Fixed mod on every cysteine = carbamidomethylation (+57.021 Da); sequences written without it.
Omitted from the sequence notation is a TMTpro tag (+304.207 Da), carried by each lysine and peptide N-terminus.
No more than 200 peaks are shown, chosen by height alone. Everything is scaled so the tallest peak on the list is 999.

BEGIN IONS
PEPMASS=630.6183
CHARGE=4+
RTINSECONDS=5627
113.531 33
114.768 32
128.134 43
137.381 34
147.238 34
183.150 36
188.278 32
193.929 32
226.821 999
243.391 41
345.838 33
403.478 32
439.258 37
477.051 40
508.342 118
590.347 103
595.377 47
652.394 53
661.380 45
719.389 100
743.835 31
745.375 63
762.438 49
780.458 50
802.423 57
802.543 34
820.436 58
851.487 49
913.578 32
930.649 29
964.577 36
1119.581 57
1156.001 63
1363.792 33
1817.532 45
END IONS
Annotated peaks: 508.342 y2; 595.377 y3; 652.394 y4; 780.458 y6; 851.487 y7; 964.577 y8; 590.347 b3; 719.389 b4; 820.436 b5; 1119.581 b8; 762.438 y6-H2O; 802.423 b5-H2O; 128.134 tag reporter
Call: DAVETLEGPLLILAGAGSGK - very high
Modifications: only the fixed ones; Calculated mass: 2518.4503 Da; Matched intensity: 31%; Cleavages seen: 10 of 19; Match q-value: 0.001; Species: Bdellovibrio bacteriovorus; Order not shown by the fragments: D1-V3, L6-G8, P9-I12, G15-A16, G19-K20

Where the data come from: Organism of origin: Bdellovibrio bacteriovorus HD100. Sample conditions: strain: HD100 and K-12 MG1655; material: cell pellet; genotype: wild type; medium: Ca/HEPES buffer. Enzyme used for proteolysis: trypsin. Analysis was carried out on Orbitrap Fusion Lumos.